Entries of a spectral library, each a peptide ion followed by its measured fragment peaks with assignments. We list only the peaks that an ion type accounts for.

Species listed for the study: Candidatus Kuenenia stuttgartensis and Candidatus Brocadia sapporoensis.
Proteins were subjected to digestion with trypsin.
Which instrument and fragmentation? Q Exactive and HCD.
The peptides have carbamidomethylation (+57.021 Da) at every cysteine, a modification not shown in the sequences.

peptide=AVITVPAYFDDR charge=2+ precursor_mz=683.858
112.088	5	immonium R-NH3
120.081	53	immonium F
136.076	35	immonium Y
143.118	44	a2
158.093	7	y1-NH3
171.114	52	b2
175.120	63	y1
268.167	6	internal-VPA
273.122	5	y2-NH3
284.197	14	b3
290.147	42	y2
296.197	16	internal-VIT-H2O
314.208	5	internal-VIT
332.162	7	internal-PAY
367.235	52	b4-H2O
385.246	13	b4
442.203	8	y7^2+
466.307	7	b5-H2O
715.304	7	y5
786.340	6	y6
883.398	100	y7
982.467	9	y8
1083.515	16	y9
Confidence in the match: 0.99